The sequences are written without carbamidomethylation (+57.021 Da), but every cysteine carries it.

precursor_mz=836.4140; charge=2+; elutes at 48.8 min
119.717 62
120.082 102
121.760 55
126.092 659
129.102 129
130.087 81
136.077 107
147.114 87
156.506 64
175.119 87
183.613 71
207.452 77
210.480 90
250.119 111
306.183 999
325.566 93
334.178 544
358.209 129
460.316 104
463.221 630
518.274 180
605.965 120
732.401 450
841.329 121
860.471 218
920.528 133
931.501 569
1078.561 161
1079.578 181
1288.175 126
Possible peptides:
#1 [+42.0106]-KYEMFAQTLQQSR, 0.95
Modifications: acetylation on the N-terminus | Monoisotopic mass: 1670.8086 Da | Precursor mass error: +2.9 ppm | Matched intensity: 62% | Protein match: Transitional endoplasmic reticulum ATPase (VCP, P55072) | Organism: Homo sapiens | Residues the ladder does not order: K1-Y2, T8-L9, Q10-S12
Ions assigned: F immonium = 120.082, Y immonium = 136.077, y1 = 175.119, a2 = 306.183, b2 = 334.178, b3 = 463.221, y4 = 518.274, y6 = 732.401, y7 = 860.471, y8 = 931.501, y9 = 1078.561

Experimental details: Organism: Homo sapiens. Proteins were cut into peptides with trypsin. Fragmented using HCD.